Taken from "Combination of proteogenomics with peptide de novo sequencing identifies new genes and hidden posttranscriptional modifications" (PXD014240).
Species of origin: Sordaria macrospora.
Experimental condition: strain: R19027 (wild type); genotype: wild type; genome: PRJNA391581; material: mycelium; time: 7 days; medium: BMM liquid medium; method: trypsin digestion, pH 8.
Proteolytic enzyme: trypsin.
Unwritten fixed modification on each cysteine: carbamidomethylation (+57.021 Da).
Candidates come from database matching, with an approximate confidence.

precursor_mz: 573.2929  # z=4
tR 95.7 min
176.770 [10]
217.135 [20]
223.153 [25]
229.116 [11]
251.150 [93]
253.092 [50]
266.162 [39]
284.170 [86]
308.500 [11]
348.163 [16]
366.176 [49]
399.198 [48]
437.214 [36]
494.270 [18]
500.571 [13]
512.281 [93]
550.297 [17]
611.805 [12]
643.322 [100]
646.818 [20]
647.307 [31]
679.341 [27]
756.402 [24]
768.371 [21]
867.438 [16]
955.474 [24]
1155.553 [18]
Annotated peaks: y2 +HK at 284.170, y3 +D at 399.198, y4 +L at 512.281, y5 +M at 643.322, y6 +L at 756.402, b2 +HL at 251.150, b3 +D at 366.176, b4 +A at 437.214, b5 +L at 550.297, b6 +E at 679.341, b11²⁺ at 646.818, y2-H2O at 266.162, y4-H2O at 494.270, y7-H2O at 867.438, b3-H2O at 348.163, a2 at 223.153, internal LD at 229.116, internal DH at 253.092
Likeliest peptide: HLDALEIYHEAIELMLDHK
Conf.: confident, 99%
Next best: none found
Modifications: none
Chemical formula: C103H160N26O31S
Precursor error: -1.7 ppm
Explained intensity: 83%
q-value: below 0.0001
Protein's organism: Sordaria macrospora
Order taken from the database: H1-L2, I7-A11, I12-E13, H18-K19